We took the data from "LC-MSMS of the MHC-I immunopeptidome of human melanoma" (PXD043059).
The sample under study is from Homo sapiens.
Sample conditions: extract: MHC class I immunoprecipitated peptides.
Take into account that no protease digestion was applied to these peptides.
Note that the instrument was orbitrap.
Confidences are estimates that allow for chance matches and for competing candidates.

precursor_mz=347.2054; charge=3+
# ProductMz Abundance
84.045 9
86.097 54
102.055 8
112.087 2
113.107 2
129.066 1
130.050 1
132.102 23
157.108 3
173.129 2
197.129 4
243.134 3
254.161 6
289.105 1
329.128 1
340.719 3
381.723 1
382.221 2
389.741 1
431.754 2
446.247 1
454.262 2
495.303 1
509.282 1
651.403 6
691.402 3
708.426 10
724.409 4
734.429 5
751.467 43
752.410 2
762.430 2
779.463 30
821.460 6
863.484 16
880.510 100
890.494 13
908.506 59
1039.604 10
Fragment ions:
- 132.102: y1 +L
- 254.161: b2 +RP
- 382.221: b3 +Q
- 495.303: b4 +I
- 651.403: b5 +R
- 708.426: b6 +G
- 779.463: b7 +A
- 908.506: b8 +E
- 243.134: y2-H2O
- 691.402: b6-NH3
- 762.430: b7-NH3
- 381.723: b7-NH3++
- 890.494: b8-H2O
- 446.247: b8-NH3++
- 751.467: a7
- 880.510: a8
- 1039.604: prec
- 129.066: int GA
- 84.045: immonium E-H2O
- 86.097: immonium L/I
- 102.055: immonium E
- 112.087: immonium R-NH3
Call: RPQIRGAEL
Estimated probability: 99%
Modified residues: none
Calculated mass: 1038.5934 Da
Cleavages seen: 7 of 8
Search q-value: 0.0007
Taxon: Homo sapiens
Neutral mass: 1038.594 Da
Order not fixed by the main ion series: R1-P2